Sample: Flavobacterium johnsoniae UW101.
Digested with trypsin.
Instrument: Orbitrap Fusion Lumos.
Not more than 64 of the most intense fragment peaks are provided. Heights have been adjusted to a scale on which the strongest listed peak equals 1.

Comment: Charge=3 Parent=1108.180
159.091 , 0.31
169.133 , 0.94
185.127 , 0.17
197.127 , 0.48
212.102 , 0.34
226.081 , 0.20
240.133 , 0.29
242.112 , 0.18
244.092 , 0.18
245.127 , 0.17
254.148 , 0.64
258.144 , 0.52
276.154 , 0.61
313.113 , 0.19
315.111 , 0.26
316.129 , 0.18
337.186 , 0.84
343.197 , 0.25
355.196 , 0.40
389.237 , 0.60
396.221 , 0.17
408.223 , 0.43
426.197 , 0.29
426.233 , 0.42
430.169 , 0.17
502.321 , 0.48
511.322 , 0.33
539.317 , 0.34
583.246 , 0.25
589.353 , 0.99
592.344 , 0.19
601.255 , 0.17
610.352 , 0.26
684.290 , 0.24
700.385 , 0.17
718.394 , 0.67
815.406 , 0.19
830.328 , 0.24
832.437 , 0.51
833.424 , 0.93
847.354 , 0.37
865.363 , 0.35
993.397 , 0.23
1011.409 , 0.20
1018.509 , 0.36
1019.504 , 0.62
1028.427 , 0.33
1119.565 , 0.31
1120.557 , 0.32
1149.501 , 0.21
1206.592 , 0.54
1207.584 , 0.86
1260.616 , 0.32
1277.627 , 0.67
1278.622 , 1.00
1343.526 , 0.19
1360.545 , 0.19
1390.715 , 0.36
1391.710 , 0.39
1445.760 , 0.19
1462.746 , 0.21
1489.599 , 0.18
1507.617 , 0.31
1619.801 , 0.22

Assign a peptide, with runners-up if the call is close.
ENDKNTYYC(+57.02)TAFPVGTALASTWNESLIEK
Certainty: very strong, 99%

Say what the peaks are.
immonium W: 159.09
PV-CO internal: 169.13
AL internal: 185.13
PV internal: 197.13
b2-H2O: 226.08
b2: 244.09
FP internal: 245.13
PVG internal: 254.15
y2-H2O: 258.14
y2: 276.15
GTAL internal: 343.20
PVGT internal: 355.20
y3: 389.24
PVGTA internal: 426.23
WNE internal: 430.17
y4: 502.32
PVGTAL internal: 539.32
b5-H2O: 583.25
y5: 589.35
b5: 601.26
b6-H2O: 684.29
y6-H2O: 700.39
y6: 718.39
y7-NH3: 815.41
y7: 832.44
b7-H2O: 847.35
b7: 865.36
b8-NH3: 1011.41
y8: 1018.51
b8: 1028.43
y9: 1119.57
y10: 1206.59
y11-NH3: 1260.62
y11: 1277.63
y11+i: 1278.62
b11-NH3: 1343.53
b11: 1360.55
y12: 1390.72
y12+i: 1391.71
b12-H2O: 1489.60
b12: 1507.62

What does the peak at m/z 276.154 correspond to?
It is y2 at m/z 276.154: the last 2 residues (EK), charge 1+.

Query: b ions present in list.
b2, b5, b7, b8, b11 and b12.

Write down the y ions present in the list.
y2, y3, y4, y5, y6, y7, y8, y9, y10, y11 and y12.